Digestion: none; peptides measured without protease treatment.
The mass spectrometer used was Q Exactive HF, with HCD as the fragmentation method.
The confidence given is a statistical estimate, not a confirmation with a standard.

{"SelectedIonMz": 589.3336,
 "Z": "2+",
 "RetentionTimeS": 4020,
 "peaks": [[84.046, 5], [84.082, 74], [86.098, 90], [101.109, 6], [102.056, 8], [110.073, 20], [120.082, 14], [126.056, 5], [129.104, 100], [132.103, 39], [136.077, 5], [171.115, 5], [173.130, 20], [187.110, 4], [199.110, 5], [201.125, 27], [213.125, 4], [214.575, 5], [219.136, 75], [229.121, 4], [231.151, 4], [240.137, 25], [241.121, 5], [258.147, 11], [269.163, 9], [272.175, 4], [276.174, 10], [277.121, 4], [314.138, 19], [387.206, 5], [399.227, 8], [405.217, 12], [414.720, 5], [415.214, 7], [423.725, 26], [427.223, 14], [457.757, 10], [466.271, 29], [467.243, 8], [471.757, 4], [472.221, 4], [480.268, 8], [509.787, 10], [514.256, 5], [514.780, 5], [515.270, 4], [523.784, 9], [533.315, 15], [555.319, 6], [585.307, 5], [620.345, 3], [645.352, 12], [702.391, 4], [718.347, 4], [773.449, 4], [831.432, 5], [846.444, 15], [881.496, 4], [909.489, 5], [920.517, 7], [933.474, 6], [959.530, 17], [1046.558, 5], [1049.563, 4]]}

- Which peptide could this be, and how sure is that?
  KEFKPTDISL
Confidence in the match: high

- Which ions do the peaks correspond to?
  132.10 y1 | 219.14 y2 | 645.35 y6 | 773.45 y7 | 920.52 y8 | 1049.56 y9 | 258.15 b2 | 405.22 b3 | 533.32 b4 | 846.44 b7 | 423.73 b7++ | 959.53 b8 | 480.27 b8++ | 1046.56 b9 | 523.78 b9++ | 201.13 y2-H2O | 240.14 b2-H2O | 241.12 b2-NH3 | 387.21 b3-H2O | 414.72 b7-H2O++ | 415.21 b7-NH3++ | 471.76 b8-NH3++ | 514.78 b9-H2O++ | 515.27 b9-NH3++ | 101.11 a1 | 171.12 internal PT-CO | 199.11 internal PT | 229.12 internal DI | 276.17 internal FK | 277.12 internal EF | 314.14 internal PTD | 427.22 internal PTDI | 514.26 internal PTDIS | 84.05 imm(E-H2O) | 84.08 imm(K-NH3) | 86.10 imm(L/I) | 102.06 imm(E) | 120.08 imm(F)

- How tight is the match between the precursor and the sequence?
  Theoretical m/z 589.3268; mass error +11.5 ppm.

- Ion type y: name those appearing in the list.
  y1, y2, y6, y7, y8 and y9.